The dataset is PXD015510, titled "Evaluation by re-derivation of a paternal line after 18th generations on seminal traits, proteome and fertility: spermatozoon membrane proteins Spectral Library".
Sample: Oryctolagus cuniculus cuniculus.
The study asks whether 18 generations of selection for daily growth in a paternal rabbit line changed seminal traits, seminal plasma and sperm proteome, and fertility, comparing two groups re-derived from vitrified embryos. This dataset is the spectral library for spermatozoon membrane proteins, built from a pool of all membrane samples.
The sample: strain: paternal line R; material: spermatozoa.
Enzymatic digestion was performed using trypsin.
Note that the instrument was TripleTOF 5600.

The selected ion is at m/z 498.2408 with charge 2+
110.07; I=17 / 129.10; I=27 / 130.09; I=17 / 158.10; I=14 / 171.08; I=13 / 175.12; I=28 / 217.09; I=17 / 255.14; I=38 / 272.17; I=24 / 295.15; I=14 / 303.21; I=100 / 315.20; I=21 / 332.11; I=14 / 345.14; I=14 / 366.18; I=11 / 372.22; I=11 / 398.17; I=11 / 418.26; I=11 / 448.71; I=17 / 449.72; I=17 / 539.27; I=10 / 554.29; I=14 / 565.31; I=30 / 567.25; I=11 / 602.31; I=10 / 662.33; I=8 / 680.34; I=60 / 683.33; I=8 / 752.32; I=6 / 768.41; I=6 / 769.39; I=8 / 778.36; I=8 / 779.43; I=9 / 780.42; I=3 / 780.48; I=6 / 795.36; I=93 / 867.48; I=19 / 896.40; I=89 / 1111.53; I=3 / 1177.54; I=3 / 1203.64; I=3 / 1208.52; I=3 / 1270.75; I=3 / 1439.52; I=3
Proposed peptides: {"VTDDFDKR": "secure"}
PTMs: none | Elemental formula: C42H66N12O16 | Calculated monoisotopic mass: 994.4720 Da | Precursor error: -4.9 ppm | Bonds covered: 6 of 7 | Species: Oryctolagus cuniculus | Precursor neutral mass: 994.467 Da
Fragment assignments: 175.12 = y1; 303.21 = y2; 448.71 = y7 2+; 565.31 = y4; 662.33 = y5-H2O; 680.34 = y5; 795.36 = y6; 896.40 = y7